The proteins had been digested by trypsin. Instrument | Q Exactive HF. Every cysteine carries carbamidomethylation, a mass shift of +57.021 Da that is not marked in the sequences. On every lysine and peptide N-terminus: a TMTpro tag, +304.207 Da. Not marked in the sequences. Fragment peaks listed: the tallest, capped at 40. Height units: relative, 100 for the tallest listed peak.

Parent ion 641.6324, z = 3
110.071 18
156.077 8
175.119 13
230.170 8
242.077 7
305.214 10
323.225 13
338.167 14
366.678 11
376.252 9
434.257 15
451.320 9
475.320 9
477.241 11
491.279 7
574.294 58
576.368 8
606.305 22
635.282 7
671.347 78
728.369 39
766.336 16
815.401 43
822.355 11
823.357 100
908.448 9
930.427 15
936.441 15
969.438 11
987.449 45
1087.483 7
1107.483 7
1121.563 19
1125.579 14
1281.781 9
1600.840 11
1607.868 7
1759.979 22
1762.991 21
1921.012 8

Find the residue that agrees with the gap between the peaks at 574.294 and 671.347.
A gap of 97.053 fits proline (P), residue mass 97.053.

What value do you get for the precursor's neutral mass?
1921.875 Da = 3 × (m/z − 1.00728).

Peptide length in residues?
The peptide is 17 residues long.

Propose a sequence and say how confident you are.
EGDCGLGDSGPPGTSGR
Confidence: very strong

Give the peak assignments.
{"175.119": "y1", "305.214": "intact tag", "434.257": "b1", "477.241": "y5", "491.279": "b2", "574.294": "y6", "606.305": "b3", "671.347": "y7", "728.369": "y8", "766.336": "b4", "815.401": "y9", "823.357": "b5", "908.448": "a6", "930.427": "y10", "936.441": "b6", "969.438": "y11-H2O", "987.449": "y11"}